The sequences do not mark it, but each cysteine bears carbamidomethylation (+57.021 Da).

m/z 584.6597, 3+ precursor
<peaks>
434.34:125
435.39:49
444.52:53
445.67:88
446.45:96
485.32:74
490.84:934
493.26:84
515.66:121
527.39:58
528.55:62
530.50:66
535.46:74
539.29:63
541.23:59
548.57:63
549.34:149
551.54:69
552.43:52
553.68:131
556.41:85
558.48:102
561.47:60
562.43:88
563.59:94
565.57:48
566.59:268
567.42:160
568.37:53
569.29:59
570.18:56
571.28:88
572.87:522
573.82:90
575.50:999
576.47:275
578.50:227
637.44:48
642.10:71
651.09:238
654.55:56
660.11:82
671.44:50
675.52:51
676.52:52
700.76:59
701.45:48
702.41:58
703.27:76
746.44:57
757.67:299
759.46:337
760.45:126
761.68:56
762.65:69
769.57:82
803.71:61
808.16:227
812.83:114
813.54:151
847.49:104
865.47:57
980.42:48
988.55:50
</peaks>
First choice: HTLLNNATKPLDVTSK
Estimated probability: 0.99
Not ruled out: none
Elemental formula: C76H130N22O25; Error: -0.3 ppm; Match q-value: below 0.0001
Annotated peaks:
434.34,y4
549.34,y5 +D
759.46,y7 +PL
444.52,y8++ +K
988.55,y9 +T
757.67,y14++
808.16,y15++ +T
865.47,b8
660.11,b12++
562.43,b5-NH3
746.44,b7-H2O
847.49,b8-H2O
651.09,b12-H2O++
435.39,y4 isotope
760.45,y7 isotope

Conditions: Biological source: Magallana gigas. Recorded for this sample: material: gill mitochondria; extract: phosphoprotein-enriched mitochondrial proteins. Enzymatic digestion was performed using trypsin. Fragment masses are of low resolution, good to about 0.5 m/z.